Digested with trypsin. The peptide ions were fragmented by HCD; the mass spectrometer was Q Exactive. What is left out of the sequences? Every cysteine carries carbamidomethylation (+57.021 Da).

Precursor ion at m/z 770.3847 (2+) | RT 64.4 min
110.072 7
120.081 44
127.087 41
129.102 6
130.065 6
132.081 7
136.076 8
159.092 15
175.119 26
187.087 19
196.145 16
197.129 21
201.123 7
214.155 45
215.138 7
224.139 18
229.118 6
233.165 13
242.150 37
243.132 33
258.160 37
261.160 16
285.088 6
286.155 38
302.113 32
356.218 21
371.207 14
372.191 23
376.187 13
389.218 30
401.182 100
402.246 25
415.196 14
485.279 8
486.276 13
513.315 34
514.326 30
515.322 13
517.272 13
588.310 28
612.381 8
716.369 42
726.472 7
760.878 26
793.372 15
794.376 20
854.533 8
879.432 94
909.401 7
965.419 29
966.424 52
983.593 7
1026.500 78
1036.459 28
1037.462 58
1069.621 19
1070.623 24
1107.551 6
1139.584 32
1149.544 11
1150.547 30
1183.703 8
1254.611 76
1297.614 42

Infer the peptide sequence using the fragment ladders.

The 2+ precursor ion, m/z 770.3847, has neutral mass 1538.755 Da.

Start at 19.018 (water plus a proton) and follow the y series from the C-terminus:
y1 175.119: +156.101 = R
y3 402.246: +227.127 = perhaps A + R, or L/I + N, or Q + V (order unknown)
y4 517.272: +115.026 = D
y5 588.310: +71.038 = A
y6 716.369: +128.059 = Q
y7 879.432: +163.063 = Y
y8 1026.500: +147.068 = F
y9 1139.584: +113.084 = L/I
y10 1254.611: +115.027 = D
The whole peptide (MH+) lies 285.15 above the last y ion, matching perhaps E + R, or V + W (order unknown)

Reading the b ions from the N-terminus, with a proton (1.007) as the start:
b2 286.155: +285.148 = perhaps E + R, or V + W (order unknown)
b3 401.182: +115.027 = D

Partial sequence: {285.148}DLFYQAD{227.127}R. Mass does not tell L from I, so L stands for either.

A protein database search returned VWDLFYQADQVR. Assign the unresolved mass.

285.148 = VW (calculated 285.148)
227.127 = QV (calculated 227.127)
The whole peptide comes to 1538.752 Da, against 1538.755 measured.

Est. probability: 99%
Fragment assignments:
  120.08 immonium F
  136.08 immonium Y
  159.09 immonium W
  175.12 y1
  201.12 int DL-CO
  229.12 int DL
  233.17 int LF-CO
  258.16 a2
  261.16 int LF
  286.16 b2
  302.11 int WD
  376.19 int DLF
  401.18 b3
  402.25 y3
  415.20 int WDL
  517.27 y4
  588.31 y5
  716.37 y6
  879.43 y7
  1026.50 y8
  1139.58 y9
  1254.61 y10